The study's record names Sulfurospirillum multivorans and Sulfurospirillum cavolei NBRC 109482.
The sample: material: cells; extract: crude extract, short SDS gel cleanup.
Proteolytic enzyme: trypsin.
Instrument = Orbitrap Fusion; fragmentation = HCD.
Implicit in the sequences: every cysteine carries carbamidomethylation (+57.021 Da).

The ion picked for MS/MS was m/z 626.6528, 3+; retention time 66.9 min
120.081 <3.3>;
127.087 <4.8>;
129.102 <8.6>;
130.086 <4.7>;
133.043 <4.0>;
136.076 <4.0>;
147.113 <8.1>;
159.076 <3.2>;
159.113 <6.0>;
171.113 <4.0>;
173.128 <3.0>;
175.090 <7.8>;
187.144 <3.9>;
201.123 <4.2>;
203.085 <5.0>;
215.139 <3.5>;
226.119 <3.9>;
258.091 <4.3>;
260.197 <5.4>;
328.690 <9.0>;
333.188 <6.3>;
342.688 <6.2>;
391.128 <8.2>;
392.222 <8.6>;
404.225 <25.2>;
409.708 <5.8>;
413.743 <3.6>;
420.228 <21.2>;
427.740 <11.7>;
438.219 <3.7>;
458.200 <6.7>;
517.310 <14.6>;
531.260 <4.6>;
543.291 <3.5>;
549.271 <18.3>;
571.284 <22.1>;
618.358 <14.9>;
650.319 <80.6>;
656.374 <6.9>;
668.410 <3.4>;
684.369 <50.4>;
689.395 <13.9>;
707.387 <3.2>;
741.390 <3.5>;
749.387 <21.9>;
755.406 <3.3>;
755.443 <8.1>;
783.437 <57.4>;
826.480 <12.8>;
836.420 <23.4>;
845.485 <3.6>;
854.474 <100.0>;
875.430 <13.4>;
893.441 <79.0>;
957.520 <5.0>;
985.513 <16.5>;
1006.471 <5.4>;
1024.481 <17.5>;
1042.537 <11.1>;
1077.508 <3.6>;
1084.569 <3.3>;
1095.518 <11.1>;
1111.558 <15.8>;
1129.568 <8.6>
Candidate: DADRIIVAMGSVTECLK (confidence 99%)
Elemental formula: C78H136N22O27S2
Bonds covered: 13 of 16
Protein match: Pyruvate-ferredoxin/flavodoxin oxidoreductase (por, A0AA86AQI5)
Protein positions: 268-284
Species: Sulfurospirillum multivorans
Neutral mass: 1876.937 Da
Residues the ladder does not order: D1-R4
Fragment ions: 147.113: y1 | 260.197: y2 | 420.228: y3 | 549.271: y4 | 650.319: y5 | 749.387: y6 | 836.420: y7 | 893.441: y8 | 1024.481: y9 | 1095.518: y10 | 458.200: b4 | 571.284: b5 | 684.369: b6 | 342.688: b6++ | 783.437: b7 | 392.222: b7++ | 854.474: b8 | 427.740: b8++ | 985.513: b9 | 1042.537: b10 | 1129.568: b11 | 129.102: y1-H2O | 130.086: y1-NH3 | 531.260: y4-H2O | 409.708: y7-H2O++ | 875.430: y8-H2O | 438.219: y8-H2O++ | 1006.471: y9-H2O | 1077.508: y10-H2O | 1111.558: b11-H2O | 159.076: a2 | 543.291: a5 | 656.374: a6 | 755.443: a7 | 826.480: a8 | 957.520: a9 | 171.113: int VA | 173.128: int VT-CO | 175.090: int AM-CO | 201.123: int VT | 203.085: int AM | 391.128: int TEC | 133.043: imm(C(cam))